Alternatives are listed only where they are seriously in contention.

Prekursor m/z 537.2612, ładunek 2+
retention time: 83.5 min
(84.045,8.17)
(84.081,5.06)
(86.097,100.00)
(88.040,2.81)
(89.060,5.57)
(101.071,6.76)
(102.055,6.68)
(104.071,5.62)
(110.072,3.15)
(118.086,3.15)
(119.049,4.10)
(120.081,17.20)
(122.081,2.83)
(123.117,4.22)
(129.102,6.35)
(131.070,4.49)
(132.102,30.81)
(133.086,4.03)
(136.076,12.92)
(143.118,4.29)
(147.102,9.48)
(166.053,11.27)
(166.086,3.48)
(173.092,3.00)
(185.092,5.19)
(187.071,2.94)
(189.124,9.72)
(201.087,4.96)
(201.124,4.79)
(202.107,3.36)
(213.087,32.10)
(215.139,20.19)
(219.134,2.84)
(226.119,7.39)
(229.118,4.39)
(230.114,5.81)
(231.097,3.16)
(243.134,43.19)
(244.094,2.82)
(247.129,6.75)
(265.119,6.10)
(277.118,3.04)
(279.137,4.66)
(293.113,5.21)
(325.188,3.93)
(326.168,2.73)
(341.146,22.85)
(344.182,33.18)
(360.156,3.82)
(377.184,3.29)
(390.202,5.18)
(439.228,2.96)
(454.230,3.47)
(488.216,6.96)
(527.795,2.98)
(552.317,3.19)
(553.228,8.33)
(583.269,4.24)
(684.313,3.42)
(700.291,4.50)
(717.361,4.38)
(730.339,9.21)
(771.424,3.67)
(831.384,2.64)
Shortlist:
1. LEFPDQPDI, probability 0.99
Elemental formula: C49H72N10O17 | Calculated monoisotopic mass: 1072.5077 Da | Mass error: +0.1 ppm | Intensity explained: 69% | Backbone bonds with an ion: 5 of 8 | From protein: Calcium/calmodulin-dependent protein kinase kinase 2 (CAMKK2, Q96RR4) | Taxon: Homo sapiens | Order taken from the database: L1-E2, P4-Q6
Assigned peaks: 84.045 -> imm. E-H2O; 86.097 -> imm. L/I; 88.040 -> imm. D; 101.071 -> imm. Q; 102.055 -> imm. E; 120.081 -> imm. F; 132.102 -> y1; 185.092 -> int. PD-CO; 213.087 -> int. PD; 215.139 -> a2; 226.119 -> int. QP; 229.118 -> y2-H2O; 243.134 -> b2; 244.094 -> int. DQ; 247.129 -> y2; 277.118 -> int. EF; 326.168 -> y3-H2O; 341.146 -> int. PDQ; 344.182 -> y3; 360.156 -> int. FPD; 390.202 -> b3; 454.230 -> y4-H2O; 488.216 -> int. FPDQ; 553.228 -> int. PDQPD; 684.313 -> y6; 730.339 -> b6; 831.384 -> y7

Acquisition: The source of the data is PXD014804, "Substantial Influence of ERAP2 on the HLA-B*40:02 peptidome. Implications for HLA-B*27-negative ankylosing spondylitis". The sample was taken from Homo sapiens. Conditions of this sample: strain: HMy2.C1R transfected with HLA-B*40:02; material: B lymphoblastoid cells; extract: HLA class I-bound peptides (W6/32 immunoaffinity, acid elution). No protease digestion was performed before the peptides were measured. Mass spectrometer Q Exactive, fragmentation HCD.